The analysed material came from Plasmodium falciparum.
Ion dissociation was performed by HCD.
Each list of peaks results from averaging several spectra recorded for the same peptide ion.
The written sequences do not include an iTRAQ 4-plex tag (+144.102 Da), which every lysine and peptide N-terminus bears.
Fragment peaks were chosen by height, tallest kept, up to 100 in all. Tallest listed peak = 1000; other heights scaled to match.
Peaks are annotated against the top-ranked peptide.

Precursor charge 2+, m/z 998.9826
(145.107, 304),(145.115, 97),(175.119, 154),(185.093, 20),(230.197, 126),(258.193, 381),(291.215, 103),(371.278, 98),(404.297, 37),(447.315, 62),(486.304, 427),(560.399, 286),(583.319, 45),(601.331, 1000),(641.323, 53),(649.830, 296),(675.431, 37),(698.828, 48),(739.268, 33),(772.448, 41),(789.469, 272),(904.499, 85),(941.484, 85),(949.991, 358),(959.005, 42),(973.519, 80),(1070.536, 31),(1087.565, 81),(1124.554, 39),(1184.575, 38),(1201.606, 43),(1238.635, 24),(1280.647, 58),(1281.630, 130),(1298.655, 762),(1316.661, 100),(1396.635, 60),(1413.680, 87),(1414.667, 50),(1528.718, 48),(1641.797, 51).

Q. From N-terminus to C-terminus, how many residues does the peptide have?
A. Residues: 14.

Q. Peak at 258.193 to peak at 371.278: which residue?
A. The observed gap, 113.085, agrees with the residue mass of leucine or isoleucine (L/I), 113.084.

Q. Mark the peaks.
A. tag ion = 145.107 | y1 = 175.119 | a1 = 230.197 | b1 = 258.193 | b2 = 371.278 | y2 = 447.315 | b3 = 486.304 | y3 = 560.399 | b4-H2O = 583.319 | b4 = 601.331 | y10-H3PO4++ = 649.830 | y4 = 675.431 | y5-NH3 = 772.448 | y5 = 789.469 | y6 = 904.499 | parent-H3PO4++ = 949.991 | y7-H3PO4 = 973.519 | y8-H3PO4 = 1087.565 | y9-H3PO4 = 1201.606 | y10-H3PO4 = 1298.655 | y10 = 1396.635 | y11-H3PO4 = 1413.680 | y11-H3PO4 M+1 = 1414.667 | y12-H3PO4 = 1528.718 | y13-H3PO4 = 1641.797

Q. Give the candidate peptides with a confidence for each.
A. {"IIDDPNNS(+79.97)DNDIKR": "99%"}

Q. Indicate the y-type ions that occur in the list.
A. y1, y2, y3, y4, y5, y6 and y10.

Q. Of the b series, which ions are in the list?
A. b1, b2, b3 and b4.

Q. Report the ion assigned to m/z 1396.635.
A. m/z 1396.635, ion y10, the last 10 residues (PNNSDNDIKR), charge 1+.